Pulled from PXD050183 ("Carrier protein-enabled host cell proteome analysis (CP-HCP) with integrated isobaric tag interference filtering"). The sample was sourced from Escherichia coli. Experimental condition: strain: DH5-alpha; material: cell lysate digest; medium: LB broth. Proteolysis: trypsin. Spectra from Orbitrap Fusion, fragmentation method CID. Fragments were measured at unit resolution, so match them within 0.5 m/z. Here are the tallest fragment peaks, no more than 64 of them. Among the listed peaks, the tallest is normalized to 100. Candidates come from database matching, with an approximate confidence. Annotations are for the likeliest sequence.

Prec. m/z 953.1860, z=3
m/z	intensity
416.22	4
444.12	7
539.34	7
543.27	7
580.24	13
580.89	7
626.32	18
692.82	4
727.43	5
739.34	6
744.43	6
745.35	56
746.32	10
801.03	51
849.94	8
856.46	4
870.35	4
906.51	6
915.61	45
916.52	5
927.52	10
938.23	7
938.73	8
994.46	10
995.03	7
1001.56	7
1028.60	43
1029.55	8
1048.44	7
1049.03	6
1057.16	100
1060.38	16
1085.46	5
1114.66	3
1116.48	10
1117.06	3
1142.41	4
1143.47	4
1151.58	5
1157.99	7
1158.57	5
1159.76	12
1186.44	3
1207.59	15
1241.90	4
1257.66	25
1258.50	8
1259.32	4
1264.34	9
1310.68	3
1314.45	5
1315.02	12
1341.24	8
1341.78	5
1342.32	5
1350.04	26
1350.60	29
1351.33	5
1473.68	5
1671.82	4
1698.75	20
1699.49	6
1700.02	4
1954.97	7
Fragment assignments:
416.22: a2
444.12: b2
539.34: y2
543.27: b3
580.24: b7^2
626.32: y3
692.82: b9^2
727.43: b5-H2O
739.34: y4
745.35: b5
746.32: b5 iso1
801.03: b11^2
849.94: y13^2
870.35: y5
906.51: b13-H2O^2
915.61: b13^2
927.52: y6
994.46: b15^2
1028.60: y7
1029.55: y7 iso1
1057.16: y15^2
1060.38: b16^2
1114.66: y16^2
1116.48: b17^2
1157.99: y17^2
1159.76: b7
1207.59: y18^2
1241.90: b19^2
1257.66: y9
1258.50: y9 iso1
1264.34: y19^2
1473.68: y11
1698.75: y13
Proposed peptides:
1. (+229.16)-TIVSDGK(+229.16)PQTDNDTGMISYK(+229.16) - 0.99
Chemical formula: C115[13C]12H208N27[15N]3O41S; Calculated mass: 2856.5148 Da; Explained intensity: 72%; Backbone bonds with an ion: 15 of 19; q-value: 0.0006; From protein: Uncharacterized lipoprotein YgdI (ygdI, P65292); Residues: 34-53; Species: Escherichia coli; Precursor neutral mass: 2856.536 Da